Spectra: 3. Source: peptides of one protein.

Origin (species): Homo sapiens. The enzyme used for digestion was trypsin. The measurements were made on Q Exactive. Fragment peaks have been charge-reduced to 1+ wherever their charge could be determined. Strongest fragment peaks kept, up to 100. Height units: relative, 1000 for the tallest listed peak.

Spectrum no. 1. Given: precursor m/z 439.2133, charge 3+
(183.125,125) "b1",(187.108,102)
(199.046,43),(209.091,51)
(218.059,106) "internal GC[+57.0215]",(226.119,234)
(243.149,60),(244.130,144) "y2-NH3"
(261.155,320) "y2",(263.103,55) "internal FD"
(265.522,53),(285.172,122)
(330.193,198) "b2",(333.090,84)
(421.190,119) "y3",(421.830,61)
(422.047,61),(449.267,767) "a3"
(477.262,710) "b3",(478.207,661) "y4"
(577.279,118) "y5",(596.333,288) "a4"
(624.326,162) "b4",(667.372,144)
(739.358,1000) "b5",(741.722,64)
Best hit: [+26.0157]-RFFFDVGC[+57.0215]NK (90%)

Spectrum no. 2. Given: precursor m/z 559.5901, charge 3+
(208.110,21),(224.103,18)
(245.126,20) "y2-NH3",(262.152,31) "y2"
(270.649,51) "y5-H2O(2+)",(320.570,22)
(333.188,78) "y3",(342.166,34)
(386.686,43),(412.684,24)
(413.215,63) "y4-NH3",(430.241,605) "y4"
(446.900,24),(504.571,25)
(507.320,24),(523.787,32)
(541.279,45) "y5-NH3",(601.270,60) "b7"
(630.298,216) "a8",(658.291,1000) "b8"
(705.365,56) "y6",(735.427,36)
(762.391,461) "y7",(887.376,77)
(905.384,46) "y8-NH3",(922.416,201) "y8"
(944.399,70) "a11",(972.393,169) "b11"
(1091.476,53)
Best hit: SERGGGGGPC[+57.0215]GFQPASR (99%)

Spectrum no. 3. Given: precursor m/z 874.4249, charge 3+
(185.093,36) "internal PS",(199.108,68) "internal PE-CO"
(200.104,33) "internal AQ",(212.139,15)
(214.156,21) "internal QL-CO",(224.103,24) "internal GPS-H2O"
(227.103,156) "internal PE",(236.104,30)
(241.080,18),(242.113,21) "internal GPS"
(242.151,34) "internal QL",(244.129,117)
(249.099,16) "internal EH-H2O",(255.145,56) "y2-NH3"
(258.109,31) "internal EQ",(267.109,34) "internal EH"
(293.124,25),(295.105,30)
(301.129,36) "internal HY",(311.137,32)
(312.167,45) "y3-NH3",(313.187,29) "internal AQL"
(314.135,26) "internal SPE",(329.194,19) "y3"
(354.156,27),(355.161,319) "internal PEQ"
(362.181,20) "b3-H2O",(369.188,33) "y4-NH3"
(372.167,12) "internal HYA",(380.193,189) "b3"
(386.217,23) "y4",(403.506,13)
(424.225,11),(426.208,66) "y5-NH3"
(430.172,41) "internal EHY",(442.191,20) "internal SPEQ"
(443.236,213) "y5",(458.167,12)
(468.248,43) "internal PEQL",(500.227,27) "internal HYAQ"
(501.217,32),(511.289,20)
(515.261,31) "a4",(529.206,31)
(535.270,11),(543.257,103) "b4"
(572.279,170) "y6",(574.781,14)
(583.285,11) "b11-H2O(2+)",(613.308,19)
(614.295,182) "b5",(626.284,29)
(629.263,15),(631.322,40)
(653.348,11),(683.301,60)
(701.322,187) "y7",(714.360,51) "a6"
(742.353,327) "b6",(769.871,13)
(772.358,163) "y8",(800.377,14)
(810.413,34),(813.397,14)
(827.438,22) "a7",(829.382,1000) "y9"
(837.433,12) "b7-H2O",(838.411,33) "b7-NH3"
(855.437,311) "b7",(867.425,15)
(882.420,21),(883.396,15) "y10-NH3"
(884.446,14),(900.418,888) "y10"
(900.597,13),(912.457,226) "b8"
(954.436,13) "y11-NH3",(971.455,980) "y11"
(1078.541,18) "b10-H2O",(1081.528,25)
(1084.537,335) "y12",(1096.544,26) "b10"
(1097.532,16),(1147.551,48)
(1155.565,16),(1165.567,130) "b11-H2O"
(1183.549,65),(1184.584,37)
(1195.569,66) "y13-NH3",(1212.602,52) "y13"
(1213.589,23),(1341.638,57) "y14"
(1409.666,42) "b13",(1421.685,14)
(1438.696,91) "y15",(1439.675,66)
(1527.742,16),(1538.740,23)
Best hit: IEHYAQLGPSSPEQLAAGAEEGGGPR (99%)

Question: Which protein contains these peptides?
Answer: Transcriptional regulator protein Pur-beta (PURB, Q96QR8).

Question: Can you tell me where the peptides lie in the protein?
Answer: SERGGGGGPCGFQPASR (8-24), IEHYAQLGPSSPEQLAAGAEEGGGPR (91-116), RFFFDVGCNK (231-240).

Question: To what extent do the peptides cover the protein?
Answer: 17%, that is 53 of 312 residues.